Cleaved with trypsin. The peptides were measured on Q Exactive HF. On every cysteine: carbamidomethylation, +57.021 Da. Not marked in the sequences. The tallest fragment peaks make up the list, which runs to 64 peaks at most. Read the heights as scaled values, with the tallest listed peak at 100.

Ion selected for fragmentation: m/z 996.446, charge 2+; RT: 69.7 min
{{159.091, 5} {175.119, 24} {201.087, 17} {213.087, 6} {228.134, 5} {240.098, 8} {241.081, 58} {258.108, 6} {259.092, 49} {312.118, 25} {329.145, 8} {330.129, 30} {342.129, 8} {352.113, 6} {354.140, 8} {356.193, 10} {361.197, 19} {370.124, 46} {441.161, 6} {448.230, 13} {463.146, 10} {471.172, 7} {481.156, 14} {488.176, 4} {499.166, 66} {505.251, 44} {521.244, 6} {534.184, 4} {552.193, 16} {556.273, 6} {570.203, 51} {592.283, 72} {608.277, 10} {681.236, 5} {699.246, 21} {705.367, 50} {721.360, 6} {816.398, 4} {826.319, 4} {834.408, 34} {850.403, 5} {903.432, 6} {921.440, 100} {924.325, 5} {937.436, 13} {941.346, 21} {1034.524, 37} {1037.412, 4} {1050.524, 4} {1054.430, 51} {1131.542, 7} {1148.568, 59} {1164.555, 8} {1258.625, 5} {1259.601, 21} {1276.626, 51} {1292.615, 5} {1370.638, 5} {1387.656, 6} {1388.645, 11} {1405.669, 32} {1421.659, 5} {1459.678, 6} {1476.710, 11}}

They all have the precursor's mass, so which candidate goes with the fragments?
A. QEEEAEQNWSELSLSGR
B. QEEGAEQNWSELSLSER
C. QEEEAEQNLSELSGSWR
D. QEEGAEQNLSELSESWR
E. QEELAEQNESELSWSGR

C, that is, QEEEAEQNLSELSGSWR. Ion matches (b and y): 7 for A, 2 for B, 14 for C, 4 for D and 7 for E.

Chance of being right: 0.99
Labelled peaks:
mz,ion
159.091,imm(W)
175.119,y1
201.087,internal EA
228.134,internal NL
240.098,b2-H2O
241.081,b2-NH3
258.108,b2
259.092,internal EE
312.118,internal EEA-H2O
329.145,internal AEQ
330.129,internal EEA
356.193,internal QNL
361.197,y2
370.124,b3-NH3
448.230,y3
499.166,b4-NH3
505.251,y4
570.203,b5-NH3
592.283,y5
699.246,b6-NH3
705.367,y6
816.398,y7-H2O
826.319,b7-H2O
834.408,y7
903.432,y8-H2O
921.440,y8
941.346,b8-NH3
1034.524,y9
1054.430,b9-NH3
1131.542,y10-NH3
1148.568,y10
1258.625,y11-H2O
1259.601,y11-NH3
1276.626,y11
1387.656,y12-H2O
1388.645,y12-NH3
1405.669,y12
1459.678,y13-NH3
1476.710,y13